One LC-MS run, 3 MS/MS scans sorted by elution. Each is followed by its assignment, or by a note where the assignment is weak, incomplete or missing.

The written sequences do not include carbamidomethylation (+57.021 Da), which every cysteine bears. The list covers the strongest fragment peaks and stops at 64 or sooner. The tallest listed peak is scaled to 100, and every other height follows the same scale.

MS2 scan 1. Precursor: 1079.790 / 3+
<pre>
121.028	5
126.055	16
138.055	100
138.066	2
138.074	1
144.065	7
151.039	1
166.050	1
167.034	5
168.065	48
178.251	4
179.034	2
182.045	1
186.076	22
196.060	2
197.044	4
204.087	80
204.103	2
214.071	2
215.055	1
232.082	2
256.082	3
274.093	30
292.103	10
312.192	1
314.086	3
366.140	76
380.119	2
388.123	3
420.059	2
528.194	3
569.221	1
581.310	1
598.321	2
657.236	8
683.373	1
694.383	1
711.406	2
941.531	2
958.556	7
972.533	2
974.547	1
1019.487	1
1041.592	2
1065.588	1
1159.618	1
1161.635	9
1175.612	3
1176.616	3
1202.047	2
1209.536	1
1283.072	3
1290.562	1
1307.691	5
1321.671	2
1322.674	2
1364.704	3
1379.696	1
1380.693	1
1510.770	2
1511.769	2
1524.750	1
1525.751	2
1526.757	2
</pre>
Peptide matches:
1. TPLTANITK with an N-glycan of about 2279 Da, composition not settled [fairly high, 90%]
Peak identities: 138.055 oxonium HexNAc fragment; 144.065 oxonium HexNAc fragment; 168.065 oxonium HexNAc-2H2O; 186.076 oxonium HexNAc-H2O; 204.087 oxonium HexNAc; 274.093 oxonium NeuAc-H2O; 292.103 oxonium NeuAc; 312.192 b3; 366.140 oxonium HexHexNAc; 528.194 oxonium Hex2HexNAc; 581.310 Y1^2+; 598.321 b6; 657.236 oxonium HexHexNAcNeuAc; 694.383 b7-NH3; 711.406 b7; 958.556 Y0; 1161.635 Y1; 1364.704 Y2; 1526.757 Y3

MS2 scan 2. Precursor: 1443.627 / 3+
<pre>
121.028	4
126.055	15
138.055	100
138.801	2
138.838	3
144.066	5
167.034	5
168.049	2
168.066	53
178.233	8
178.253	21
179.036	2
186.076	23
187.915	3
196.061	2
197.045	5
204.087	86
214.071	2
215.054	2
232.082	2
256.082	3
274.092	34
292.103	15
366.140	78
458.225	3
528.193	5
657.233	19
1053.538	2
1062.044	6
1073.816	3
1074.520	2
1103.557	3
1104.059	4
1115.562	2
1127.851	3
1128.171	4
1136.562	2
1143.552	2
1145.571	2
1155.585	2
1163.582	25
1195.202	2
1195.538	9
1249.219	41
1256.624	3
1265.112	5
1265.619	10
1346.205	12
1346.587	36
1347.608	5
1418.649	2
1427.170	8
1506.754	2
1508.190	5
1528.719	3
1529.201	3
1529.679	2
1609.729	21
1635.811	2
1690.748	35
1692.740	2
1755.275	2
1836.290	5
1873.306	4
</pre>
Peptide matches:
1. VDKDLQSLEDILHQVEN[Glycan:HexNAc4Hex5NeuAc2]K via the M+1 peak [fairly high, 90%]
Chemical formula: C175H287N31O94
Calculated mass: 4326.8631 Da
Species: Homo sapiens
Peak identities: 138.055 oxonium HexNAc fragment; 144.066 oxonium HexNAc fragment; 168.066 oxonium HexNAc-2H2O; 186.076 oxonium HexNAc-H2O; 204.087 oxonium HexNAc; 274.092 oxonium NeuAc-H2O; 292.103 oxonium NeuAc; 366.140 oxonium HexHexNAc; 458.225 b4; 528.193 oxonium Hex2HexNAc; 657.233 oxonium HexHexNAcNeuAc; 1062.044 Y0^2+; 1115.562 a10; 1143.552 b10; 1163.582 Y1^2+; 1256.624 b11; 1265.112 Y2^2+; 1265.619 Y2^2+ isotope; 1427.170 Y4^2+; 1506.754 b13; 1508.190 Y5^2+

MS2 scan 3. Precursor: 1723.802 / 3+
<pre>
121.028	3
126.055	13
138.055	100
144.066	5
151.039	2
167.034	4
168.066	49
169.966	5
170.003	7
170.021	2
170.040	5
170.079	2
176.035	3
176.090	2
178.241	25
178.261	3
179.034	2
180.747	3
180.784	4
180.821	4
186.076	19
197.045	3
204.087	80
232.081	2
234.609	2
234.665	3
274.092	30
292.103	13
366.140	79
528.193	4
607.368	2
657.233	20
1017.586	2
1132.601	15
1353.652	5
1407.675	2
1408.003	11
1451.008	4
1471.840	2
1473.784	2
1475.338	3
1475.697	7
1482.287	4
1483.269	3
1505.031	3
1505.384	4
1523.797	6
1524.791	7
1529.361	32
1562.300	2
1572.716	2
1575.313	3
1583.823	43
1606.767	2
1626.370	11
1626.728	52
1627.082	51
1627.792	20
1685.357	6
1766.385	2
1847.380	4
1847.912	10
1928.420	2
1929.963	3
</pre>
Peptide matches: not identified

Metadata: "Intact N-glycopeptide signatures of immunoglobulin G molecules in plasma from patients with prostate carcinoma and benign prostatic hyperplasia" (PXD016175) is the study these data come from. The origin of the sample is Homo sapiens. The sample: material: blood plasma, purified IgG; clinical group: prostate carcinoma; extract: HILIC N-glycopeptide enrichment. The enzyme used for digestion was trypsin. Spectra from Orbitrap Fusion Lumos, fragmentation method HCD.